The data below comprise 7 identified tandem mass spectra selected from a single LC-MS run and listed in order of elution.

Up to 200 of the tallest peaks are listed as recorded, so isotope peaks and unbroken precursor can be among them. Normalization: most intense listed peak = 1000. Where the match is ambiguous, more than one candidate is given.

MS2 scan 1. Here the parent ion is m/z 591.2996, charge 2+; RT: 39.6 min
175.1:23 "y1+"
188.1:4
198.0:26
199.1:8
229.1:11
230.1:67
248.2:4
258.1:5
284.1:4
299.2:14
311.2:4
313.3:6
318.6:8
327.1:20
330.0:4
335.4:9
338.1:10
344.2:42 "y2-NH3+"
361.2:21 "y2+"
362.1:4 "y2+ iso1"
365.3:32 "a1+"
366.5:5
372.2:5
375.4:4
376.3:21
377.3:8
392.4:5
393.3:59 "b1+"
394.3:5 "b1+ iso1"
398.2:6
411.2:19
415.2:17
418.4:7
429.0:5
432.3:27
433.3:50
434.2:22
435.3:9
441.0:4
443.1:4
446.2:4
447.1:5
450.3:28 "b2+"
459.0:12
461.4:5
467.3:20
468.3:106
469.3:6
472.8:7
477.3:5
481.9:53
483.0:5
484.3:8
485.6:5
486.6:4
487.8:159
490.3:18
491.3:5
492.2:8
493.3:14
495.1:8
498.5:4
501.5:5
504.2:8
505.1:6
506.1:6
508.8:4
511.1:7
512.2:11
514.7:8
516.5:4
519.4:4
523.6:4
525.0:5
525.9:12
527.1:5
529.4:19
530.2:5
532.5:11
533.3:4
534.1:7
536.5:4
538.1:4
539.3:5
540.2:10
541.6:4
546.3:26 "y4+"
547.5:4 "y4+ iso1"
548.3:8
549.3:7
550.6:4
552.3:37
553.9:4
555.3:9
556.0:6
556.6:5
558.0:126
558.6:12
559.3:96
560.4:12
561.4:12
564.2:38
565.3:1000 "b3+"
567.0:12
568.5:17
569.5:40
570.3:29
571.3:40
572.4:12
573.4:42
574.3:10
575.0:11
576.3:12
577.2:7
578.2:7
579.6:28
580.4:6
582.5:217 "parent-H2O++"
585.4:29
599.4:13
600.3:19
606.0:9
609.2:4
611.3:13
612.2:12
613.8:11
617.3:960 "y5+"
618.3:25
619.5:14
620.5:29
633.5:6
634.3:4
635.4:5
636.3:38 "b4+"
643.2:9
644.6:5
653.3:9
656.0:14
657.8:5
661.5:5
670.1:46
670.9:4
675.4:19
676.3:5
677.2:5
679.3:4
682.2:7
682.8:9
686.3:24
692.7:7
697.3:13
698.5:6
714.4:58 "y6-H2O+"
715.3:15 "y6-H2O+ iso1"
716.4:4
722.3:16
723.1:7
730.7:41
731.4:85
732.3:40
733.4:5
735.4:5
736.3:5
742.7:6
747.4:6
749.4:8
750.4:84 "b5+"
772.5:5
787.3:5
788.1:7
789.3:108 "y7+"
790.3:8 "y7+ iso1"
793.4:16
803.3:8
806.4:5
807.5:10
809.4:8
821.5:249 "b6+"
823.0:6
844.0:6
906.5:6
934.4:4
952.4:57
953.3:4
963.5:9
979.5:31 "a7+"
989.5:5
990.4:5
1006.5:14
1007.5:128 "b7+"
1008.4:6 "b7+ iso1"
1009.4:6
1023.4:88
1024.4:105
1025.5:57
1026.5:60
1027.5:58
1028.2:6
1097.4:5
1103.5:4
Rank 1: [+229.1629]-YGN[+0.9840]ANAWR
Confidence in the match: confident, 99%

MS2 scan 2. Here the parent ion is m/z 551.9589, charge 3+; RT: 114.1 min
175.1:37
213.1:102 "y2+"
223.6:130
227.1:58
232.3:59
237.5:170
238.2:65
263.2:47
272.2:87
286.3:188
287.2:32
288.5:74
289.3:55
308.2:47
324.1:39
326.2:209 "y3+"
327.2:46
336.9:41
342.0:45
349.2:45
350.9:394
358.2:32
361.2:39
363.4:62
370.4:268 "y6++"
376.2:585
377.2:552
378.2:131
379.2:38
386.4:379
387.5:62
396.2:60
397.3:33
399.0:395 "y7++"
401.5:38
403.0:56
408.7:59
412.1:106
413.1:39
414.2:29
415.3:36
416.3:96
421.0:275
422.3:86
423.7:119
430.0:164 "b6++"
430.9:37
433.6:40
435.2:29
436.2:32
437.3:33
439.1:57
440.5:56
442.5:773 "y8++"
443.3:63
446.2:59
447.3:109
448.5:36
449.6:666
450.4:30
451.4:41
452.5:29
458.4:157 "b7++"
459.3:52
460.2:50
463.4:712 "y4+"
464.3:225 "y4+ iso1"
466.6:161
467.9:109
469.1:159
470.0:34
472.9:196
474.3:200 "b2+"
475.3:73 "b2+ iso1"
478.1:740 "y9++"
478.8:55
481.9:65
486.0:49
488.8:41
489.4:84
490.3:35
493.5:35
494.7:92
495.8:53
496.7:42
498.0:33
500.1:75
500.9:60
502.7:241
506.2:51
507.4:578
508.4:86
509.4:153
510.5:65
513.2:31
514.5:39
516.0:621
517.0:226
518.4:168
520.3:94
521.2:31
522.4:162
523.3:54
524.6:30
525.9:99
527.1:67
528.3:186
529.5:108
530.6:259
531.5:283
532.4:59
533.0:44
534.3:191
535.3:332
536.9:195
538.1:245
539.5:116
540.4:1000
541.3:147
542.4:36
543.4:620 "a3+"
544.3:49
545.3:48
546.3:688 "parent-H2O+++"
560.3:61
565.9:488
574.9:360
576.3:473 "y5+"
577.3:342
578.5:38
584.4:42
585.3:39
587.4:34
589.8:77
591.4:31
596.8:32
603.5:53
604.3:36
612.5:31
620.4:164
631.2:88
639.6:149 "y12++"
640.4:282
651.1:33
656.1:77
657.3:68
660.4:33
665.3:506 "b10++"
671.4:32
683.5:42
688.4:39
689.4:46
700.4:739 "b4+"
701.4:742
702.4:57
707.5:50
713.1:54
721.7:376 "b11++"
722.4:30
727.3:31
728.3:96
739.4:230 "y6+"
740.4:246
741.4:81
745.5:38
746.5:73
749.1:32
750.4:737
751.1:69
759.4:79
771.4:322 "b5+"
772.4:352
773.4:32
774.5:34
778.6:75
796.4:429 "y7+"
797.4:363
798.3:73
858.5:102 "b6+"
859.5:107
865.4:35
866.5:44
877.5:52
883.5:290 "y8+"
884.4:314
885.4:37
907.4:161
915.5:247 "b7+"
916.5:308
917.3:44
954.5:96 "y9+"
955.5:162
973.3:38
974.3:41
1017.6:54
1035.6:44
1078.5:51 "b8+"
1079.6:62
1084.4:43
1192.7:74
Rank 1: [+229.1629]-FPPEASGYLHIGH
Confidence in the match: confident, 99%

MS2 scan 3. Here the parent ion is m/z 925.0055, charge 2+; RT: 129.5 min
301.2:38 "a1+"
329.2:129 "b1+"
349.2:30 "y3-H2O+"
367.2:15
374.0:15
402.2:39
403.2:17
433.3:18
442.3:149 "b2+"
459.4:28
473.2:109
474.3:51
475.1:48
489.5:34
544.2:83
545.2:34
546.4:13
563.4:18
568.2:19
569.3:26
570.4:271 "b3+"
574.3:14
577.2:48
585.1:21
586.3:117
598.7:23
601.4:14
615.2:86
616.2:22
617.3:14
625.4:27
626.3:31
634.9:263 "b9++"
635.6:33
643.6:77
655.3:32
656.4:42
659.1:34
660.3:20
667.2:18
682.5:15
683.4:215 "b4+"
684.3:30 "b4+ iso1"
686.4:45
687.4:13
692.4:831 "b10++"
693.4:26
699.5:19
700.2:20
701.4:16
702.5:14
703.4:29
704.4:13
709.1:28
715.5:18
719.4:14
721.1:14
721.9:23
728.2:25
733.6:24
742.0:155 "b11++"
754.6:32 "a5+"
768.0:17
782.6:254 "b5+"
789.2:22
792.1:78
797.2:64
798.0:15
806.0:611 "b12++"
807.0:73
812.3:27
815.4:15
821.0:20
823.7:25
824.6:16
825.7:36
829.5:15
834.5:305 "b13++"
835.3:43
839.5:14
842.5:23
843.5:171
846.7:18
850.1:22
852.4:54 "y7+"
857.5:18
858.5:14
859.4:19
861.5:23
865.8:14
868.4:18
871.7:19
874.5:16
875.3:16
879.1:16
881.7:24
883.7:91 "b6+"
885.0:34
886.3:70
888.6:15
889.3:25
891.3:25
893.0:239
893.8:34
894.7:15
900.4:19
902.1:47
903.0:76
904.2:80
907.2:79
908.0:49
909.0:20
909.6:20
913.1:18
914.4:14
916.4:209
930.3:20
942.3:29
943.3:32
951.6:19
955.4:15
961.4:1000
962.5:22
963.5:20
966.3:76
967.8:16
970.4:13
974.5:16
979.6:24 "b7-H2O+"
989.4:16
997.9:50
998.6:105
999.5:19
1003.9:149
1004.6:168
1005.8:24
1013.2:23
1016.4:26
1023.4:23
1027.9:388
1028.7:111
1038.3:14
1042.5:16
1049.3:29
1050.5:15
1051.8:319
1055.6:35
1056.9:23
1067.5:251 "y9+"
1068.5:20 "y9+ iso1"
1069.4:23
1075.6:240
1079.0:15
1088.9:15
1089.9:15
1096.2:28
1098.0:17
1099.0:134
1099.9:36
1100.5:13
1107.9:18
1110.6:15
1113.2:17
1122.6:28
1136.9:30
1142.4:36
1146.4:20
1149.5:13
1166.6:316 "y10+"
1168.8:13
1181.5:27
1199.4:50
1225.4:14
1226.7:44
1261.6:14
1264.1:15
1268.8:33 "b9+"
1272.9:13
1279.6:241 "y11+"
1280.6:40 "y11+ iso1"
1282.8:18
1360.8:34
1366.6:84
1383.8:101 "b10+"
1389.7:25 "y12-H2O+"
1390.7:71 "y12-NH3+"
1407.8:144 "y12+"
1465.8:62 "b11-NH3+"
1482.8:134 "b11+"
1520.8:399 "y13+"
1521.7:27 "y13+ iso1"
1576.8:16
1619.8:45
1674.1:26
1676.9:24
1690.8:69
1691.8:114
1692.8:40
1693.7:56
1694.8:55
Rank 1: [+229.1629]-VLQIVTNRDDVQGY
Confidence in the match: confident, 99%

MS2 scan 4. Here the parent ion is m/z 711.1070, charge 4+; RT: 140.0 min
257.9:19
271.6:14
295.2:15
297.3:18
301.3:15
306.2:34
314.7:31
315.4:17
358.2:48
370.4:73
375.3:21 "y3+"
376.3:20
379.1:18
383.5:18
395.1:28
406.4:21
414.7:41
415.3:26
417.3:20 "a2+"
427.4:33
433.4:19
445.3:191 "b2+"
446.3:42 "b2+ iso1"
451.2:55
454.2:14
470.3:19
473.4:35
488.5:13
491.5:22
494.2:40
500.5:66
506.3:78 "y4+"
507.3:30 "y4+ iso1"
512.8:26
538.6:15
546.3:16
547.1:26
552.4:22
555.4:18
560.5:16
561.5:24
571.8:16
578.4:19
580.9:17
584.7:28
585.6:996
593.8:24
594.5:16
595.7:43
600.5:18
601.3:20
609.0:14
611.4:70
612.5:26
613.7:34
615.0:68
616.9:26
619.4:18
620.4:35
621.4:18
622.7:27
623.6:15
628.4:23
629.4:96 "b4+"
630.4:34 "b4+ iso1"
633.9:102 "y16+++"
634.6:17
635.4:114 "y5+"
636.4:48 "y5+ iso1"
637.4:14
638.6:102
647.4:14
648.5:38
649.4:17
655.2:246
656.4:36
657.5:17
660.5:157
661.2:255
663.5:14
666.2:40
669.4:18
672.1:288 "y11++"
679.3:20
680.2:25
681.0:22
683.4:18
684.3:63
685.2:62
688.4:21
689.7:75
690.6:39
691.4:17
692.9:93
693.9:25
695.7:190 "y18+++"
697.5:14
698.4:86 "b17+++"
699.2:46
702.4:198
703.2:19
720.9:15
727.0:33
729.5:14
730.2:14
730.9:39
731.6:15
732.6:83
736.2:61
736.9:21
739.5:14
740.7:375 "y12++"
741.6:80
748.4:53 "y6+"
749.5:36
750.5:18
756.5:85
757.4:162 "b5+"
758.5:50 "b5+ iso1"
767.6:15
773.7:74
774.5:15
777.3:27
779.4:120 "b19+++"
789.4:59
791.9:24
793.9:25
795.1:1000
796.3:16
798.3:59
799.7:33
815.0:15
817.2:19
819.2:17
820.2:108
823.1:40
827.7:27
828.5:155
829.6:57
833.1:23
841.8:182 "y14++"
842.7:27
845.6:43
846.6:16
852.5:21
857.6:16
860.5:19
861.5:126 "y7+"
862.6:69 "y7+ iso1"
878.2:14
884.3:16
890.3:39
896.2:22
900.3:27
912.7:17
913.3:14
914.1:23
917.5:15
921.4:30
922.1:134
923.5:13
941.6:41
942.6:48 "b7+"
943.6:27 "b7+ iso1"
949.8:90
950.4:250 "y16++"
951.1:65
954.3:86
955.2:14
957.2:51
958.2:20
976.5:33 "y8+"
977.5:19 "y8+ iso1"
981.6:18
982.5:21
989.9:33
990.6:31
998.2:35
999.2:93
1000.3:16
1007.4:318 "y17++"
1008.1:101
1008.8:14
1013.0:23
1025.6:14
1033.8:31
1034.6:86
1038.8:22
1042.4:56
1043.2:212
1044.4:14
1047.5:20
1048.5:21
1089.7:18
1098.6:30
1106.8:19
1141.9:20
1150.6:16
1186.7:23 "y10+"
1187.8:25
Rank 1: [+229.1629]-QSPSQANGC[+57.0215]SDHRPIDILEMLSR via the M+1 peak
Confidence in the match: confident, 99%

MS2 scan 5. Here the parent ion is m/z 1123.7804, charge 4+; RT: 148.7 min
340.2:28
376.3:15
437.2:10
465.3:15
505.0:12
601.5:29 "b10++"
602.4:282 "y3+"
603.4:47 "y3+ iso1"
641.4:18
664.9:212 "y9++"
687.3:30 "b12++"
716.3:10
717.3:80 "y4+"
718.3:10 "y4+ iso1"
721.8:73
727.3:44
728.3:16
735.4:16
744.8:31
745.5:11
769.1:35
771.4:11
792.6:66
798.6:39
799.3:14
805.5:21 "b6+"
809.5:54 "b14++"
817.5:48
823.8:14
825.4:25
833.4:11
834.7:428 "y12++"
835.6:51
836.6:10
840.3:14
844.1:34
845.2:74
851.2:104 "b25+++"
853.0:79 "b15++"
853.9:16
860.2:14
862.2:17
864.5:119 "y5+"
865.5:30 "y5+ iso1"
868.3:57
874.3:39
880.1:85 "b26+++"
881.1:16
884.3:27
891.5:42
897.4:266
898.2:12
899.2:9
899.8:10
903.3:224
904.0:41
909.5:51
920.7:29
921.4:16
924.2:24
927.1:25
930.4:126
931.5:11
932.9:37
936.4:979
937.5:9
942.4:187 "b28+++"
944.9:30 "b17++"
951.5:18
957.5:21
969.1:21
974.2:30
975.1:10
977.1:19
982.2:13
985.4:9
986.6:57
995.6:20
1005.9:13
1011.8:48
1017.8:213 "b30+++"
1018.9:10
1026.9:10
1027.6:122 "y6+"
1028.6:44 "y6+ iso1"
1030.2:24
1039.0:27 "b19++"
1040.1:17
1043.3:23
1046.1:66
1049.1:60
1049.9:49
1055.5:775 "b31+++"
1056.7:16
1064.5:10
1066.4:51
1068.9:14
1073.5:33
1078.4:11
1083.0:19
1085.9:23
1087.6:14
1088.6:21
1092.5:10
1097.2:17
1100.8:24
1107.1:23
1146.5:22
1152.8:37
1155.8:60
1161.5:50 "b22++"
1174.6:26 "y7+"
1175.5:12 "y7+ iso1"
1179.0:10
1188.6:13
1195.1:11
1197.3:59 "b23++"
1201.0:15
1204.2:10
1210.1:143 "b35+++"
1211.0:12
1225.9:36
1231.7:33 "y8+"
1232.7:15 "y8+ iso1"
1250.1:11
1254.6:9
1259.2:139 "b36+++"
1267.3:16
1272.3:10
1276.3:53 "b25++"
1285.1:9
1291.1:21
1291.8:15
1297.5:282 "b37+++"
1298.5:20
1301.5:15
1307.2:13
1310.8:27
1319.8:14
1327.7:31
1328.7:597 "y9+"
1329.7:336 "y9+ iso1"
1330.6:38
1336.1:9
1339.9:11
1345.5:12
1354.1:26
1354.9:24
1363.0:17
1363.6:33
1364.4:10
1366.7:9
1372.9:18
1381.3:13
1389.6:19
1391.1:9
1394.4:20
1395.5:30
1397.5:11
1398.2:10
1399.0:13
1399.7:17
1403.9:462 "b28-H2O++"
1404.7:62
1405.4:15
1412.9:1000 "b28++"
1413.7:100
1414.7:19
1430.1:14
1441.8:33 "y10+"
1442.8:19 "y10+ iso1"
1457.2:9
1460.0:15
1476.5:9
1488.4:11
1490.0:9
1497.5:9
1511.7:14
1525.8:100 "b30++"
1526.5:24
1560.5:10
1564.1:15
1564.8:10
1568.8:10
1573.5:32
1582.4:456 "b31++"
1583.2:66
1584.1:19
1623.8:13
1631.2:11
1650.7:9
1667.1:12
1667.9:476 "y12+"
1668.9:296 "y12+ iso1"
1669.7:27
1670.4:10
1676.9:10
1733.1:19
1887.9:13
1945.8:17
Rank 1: [+229.1629]-AAQPAHDSGHGDDESPSTSSGTAGTSSVPELPGFYFDPEK[+229.1629] via the M+1 peak
Confidence in the match: confident, 99%

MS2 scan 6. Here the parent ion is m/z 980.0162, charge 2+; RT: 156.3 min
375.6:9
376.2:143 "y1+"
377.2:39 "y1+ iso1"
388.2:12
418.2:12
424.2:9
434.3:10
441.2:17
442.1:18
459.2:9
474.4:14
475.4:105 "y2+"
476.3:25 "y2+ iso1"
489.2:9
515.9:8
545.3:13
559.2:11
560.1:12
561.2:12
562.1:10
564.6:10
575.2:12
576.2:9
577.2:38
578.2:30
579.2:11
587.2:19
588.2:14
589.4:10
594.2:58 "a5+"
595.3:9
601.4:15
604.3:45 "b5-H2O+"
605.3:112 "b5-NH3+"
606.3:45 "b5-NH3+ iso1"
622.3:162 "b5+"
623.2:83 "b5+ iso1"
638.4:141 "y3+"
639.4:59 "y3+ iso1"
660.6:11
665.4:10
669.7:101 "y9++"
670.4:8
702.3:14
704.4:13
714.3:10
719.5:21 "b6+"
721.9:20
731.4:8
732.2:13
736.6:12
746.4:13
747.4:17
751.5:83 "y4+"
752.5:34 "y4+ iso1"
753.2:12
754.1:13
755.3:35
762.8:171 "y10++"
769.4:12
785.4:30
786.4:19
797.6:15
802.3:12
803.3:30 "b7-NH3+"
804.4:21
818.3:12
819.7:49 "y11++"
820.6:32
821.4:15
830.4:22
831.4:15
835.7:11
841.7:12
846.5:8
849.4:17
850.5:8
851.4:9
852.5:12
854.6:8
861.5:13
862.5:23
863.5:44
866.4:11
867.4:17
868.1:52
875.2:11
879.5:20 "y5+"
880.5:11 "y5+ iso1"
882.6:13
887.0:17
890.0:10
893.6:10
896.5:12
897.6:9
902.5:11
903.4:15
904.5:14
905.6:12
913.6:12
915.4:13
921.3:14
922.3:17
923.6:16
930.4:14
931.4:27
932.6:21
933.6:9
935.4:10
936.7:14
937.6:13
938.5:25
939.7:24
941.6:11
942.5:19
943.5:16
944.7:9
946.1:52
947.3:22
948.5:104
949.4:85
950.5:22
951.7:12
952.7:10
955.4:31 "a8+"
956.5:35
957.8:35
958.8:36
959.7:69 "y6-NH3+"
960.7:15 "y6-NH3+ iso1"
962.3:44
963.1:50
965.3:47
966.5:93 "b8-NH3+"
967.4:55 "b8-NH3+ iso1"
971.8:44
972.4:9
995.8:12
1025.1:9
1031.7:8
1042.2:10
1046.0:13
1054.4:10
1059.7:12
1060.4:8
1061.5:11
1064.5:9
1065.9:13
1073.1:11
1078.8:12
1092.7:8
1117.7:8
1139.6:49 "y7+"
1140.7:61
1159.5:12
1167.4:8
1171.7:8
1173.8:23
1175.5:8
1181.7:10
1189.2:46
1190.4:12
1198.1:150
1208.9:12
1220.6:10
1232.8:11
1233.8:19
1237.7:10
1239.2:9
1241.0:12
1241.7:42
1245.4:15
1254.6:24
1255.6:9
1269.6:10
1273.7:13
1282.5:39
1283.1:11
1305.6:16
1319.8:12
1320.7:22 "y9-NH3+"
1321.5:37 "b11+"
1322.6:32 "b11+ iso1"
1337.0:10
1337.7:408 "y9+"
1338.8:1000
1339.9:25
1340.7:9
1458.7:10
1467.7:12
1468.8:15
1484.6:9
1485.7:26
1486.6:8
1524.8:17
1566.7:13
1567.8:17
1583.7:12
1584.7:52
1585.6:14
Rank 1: AYSNWPTYPQLYVK[+229.1629]
Confidence in the match: confident, 99%

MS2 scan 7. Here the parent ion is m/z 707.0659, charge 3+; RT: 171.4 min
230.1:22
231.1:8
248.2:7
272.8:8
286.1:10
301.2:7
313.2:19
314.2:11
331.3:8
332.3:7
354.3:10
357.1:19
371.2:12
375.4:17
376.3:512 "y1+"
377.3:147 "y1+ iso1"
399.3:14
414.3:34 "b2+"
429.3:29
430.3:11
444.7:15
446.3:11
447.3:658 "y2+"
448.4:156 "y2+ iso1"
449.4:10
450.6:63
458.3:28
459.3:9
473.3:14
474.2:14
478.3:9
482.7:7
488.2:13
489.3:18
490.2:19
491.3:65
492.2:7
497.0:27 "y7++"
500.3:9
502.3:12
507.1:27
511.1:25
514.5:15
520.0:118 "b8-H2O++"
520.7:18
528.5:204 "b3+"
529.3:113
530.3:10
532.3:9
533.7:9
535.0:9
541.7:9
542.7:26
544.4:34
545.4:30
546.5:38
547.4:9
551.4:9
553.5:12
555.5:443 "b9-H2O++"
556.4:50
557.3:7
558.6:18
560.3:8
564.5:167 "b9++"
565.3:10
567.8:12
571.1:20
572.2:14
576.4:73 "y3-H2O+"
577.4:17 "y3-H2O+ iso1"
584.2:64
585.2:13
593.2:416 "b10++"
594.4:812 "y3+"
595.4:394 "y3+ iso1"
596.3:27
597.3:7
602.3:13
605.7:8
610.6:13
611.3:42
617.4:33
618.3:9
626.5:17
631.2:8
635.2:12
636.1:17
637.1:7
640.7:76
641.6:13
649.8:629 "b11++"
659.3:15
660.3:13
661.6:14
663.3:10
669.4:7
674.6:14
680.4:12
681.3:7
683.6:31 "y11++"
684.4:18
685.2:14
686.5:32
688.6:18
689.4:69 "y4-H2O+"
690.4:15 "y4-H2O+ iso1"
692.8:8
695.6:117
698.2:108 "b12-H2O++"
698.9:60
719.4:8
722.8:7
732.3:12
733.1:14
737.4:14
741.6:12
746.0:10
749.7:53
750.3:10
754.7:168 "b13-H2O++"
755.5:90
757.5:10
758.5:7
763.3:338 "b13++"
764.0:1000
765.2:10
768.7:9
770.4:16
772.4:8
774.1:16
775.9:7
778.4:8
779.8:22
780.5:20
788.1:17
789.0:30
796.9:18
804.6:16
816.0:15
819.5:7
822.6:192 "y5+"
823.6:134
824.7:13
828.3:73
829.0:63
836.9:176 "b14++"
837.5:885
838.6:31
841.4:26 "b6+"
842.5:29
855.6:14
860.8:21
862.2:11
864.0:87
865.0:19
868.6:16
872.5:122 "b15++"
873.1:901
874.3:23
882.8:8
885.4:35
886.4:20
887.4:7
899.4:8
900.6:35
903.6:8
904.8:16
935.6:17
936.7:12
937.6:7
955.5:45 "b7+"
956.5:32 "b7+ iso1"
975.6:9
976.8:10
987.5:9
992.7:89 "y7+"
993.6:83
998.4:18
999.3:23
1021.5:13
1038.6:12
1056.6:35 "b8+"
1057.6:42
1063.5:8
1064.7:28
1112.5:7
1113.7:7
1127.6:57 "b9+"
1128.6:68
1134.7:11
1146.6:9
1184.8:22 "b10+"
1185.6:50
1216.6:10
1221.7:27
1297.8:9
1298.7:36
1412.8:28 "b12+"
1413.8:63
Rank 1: [+229.1629]-ALNPESNTAGLDIFAK[+229.1629]
Confidence in the match: confident, 99%

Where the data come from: The sample comes from Homo sapiens. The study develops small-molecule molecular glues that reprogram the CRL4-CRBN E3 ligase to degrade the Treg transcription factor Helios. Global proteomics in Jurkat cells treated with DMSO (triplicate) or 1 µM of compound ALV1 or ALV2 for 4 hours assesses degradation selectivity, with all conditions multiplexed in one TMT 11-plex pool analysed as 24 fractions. Sample details: run type: fraction series; strain: Jurkat; material: cells; health: T-cell acute lymphoblastic leukemia cell line; time: 4 hours; tmt channels: vehicle (DMSO) x3, ALV1 1 µM, ALV2 1 µM; fraction: 7. Digestion of the proteins employed trypsin. These are CID spectra acquired on Orbitrap Fusion Lumos. Low-resolution MS/MS; allow 0.5 m/z on fragment masses.